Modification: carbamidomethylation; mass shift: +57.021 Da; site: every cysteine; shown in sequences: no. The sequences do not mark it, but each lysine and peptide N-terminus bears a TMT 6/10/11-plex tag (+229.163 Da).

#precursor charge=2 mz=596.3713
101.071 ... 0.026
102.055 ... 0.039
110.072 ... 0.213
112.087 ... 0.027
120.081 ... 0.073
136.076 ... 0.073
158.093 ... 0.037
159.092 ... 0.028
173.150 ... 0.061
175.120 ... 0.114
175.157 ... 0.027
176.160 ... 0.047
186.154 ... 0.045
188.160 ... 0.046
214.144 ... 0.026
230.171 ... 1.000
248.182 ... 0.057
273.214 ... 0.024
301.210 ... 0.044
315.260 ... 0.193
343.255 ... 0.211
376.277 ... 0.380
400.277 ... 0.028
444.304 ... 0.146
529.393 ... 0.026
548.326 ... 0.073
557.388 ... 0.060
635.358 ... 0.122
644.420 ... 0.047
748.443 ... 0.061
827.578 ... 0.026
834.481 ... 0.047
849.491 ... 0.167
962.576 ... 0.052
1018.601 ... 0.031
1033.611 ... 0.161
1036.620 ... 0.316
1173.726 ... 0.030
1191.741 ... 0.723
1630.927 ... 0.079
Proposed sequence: ITLSGDK (prob. 0.98)
Formula: C47[13C]8H96N10[15N]2O16; Mass error: +0.3 ppm; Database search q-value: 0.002; Species: Homo sapiens; Residues the ladder does not order: G5-D6
Peaks accounted for: cleaved tag at 230.171 | precursor at 1191.741 | y1 at 376.277 | b1 at 343.255 | a1 at 315.260 | y6 at 849.491 | b2 at 444.304 | y4 at 635.358 | y3 at 548.326 | y5 at 748.443 | b3 at 557.388 | b4 at 644.420 | a3 at 529.393

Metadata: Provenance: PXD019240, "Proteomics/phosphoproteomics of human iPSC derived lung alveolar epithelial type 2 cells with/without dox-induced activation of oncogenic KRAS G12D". Source species: Homo sapiens. Experimental condition: strain: iPSC line with NKX2-1 GFP and SFTPC tdTomato reporters; material: iPSC-derived alveolar epithelial type 2 cells; genotype: doxycycline-inducible KRAS G12D in AAVS1; extract: whole proteome; tmt mix: doxycycline vs vehicle. enzyme=trypsin. The experiment used Q Exactive HF-X as its mass spectrometer. The software merged each recognised isotope cluster into one peak at charge 1.